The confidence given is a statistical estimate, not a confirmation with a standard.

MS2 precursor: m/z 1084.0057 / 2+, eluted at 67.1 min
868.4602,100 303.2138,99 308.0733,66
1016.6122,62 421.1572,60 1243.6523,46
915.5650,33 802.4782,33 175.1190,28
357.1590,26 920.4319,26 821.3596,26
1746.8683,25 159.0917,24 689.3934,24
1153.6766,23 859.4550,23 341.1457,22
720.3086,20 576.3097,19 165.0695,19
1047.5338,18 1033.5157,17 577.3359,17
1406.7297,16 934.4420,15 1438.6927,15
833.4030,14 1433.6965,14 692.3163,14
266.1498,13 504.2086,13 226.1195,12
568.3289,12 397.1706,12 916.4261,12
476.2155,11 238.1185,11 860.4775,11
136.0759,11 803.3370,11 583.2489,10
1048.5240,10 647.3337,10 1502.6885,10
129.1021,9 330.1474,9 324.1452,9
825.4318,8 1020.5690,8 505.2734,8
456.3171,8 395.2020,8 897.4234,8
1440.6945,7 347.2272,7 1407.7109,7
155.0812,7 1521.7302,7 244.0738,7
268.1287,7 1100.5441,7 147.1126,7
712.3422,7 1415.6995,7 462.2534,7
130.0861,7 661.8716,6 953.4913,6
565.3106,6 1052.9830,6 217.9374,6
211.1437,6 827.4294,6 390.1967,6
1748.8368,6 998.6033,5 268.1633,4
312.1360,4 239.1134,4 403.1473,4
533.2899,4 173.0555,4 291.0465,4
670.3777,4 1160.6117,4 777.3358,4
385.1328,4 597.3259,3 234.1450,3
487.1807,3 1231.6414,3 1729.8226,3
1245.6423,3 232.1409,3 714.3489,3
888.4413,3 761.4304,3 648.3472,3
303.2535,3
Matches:
  M[+15.9949]C[+57.0215]LPQDYPILSGENADLSK: 99%
Theoretical neutral mass: 2165.9973 Da | Mass error: -0.2 ppm | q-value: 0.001 | Neutral mass: 2165.997 Da
Annotation: 147.1126: y1; 234.1450: y2; 347.2272: y3; 462.2534: y4; 533.2899: y5; 647.3337: y6; 833.4030: y8; 920.4319: y9; 1033.5157: y10; 1243.6523: y12; 1406.7297: y13; 1521.7302: y14; 1746.8683: y16; 308.0733: b2; 421.1572: b3; 129.1021: y1-18; 130.0861: y1-17; 1729.8226: y16-17; 244.0738: b2-64; 357.1590: b3-64; 403.1473: b3-18; 1502.6885: b13-18; 341.1457: internal-PQD; 504.2086: internal-PQDY; 597.3259: internal-PILSGE; 714.3489: internal-PQDYPI; 136.0759: imm(Y)

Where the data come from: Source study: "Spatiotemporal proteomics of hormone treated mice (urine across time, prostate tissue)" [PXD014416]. The analysed material came from Mus musculus. Sample details: material: urine; treatment: untreated (before hormone pellet); time: 0 weeks. The proteins underwent trypsin digestion. Data were collected with HCD fragmentation on Q Exactive.